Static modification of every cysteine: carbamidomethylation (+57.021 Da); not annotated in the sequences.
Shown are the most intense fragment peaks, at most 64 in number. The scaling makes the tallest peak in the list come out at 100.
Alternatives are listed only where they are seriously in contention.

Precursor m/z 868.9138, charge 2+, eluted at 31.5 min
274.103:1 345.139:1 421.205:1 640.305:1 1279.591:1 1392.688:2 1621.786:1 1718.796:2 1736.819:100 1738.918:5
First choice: DSAALSSGDKELSEAEK, 90%
Mods: none
Elemental formula: C70H117N19O32
Theoretical neutral mass: 1735.8112 Da
Precursor mass error: +1.1 ppm
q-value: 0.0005
Taxon: Caulobacter vibrioides
Neutral mass: 1735.813 Da
Peptide ends: one end was not made by the enzyme
Residues whose order the peaks leave open: S2-A3, S6-K17
Peak identities:
274.103 1 b3
345.139 1 b4
421.205 1 ?
640.305 1 y12^2
1279.591 1 y12
1392.688 2 y13
1621.786 1 y16
1718.796 2 ?
1736.819 100 prec
1738.918 5 ?

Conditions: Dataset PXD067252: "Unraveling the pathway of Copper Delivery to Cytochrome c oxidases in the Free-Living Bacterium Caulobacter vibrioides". Organism of origin: Caulobacter vibrioides NA1000. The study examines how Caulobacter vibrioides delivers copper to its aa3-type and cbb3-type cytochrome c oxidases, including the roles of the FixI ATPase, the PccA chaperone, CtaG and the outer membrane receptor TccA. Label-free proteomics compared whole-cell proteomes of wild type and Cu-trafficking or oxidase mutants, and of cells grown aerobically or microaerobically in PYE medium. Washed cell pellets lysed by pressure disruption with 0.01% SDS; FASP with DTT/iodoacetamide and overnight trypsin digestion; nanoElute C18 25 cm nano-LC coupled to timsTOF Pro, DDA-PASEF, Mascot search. Conditions of this sample: strain: NA1000; material: whole cells. Proteins were proteolysed with trypsin. Acquisition instrument: timsTOF Pro.